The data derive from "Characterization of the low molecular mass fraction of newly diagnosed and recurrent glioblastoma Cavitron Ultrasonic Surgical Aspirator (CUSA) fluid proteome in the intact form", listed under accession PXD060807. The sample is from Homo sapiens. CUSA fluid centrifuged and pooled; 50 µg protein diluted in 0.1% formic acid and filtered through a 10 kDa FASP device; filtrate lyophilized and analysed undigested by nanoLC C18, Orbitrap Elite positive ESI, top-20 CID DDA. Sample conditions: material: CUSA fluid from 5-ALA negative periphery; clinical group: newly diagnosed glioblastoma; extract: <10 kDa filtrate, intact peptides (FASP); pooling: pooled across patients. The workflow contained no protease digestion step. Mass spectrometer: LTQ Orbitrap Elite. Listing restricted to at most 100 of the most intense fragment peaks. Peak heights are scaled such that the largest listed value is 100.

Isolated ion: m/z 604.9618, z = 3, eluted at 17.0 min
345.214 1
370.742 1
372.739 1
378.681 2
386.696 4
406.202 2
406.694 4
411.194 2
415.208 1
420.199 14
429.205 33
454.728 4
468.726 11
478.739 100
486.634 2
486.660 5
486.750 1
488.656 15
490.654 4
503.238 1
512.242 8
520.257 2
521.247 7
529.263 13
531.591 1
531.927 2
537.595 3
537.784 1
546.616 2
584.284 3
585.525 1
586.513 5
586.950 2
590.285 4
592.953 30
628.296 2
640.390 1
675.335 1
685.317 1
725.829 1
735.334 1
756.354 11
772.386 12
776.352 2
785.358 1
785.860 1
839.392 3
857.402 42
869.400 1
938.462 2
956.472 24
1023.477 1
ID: SPKAEDGATPSPSNETPK (highly likely)
Molecular formula: C75H121N21O31 | Calculated mass: 1811.8537 Da | Cleavages seen: 8 of 17 | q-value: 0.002 | Protein: Myristoylated alanine-rich C-kinase substrate (MARCKS, P29966) | Location: 135-152 | Species: Homo sapiens | Measured neutral mass: 1811.864 Da
Fragment assignments:
478.739,y9++
857.402,b9
429.205,b9++
956.472,y9
420.199,b9-H2O++
529.263,y10++
772.386,y7
756.354,b8
468.726,b10-H2O++
512.242,b11-H2O++
521.247,b11++
386.696,y7++
584.284,y12-H2O++
839.392,b9-H2O
776.352,b16-H2O++
628.296,b6
938.462,y9-H2O
378.681,b8++
520.257,y10-H2O++
1023.477,b11-H2O
685.317,b7
785.860,b16++ iso1
675.335,y6
345.214,y3
785.358,b16++
725.829,b15-H2O++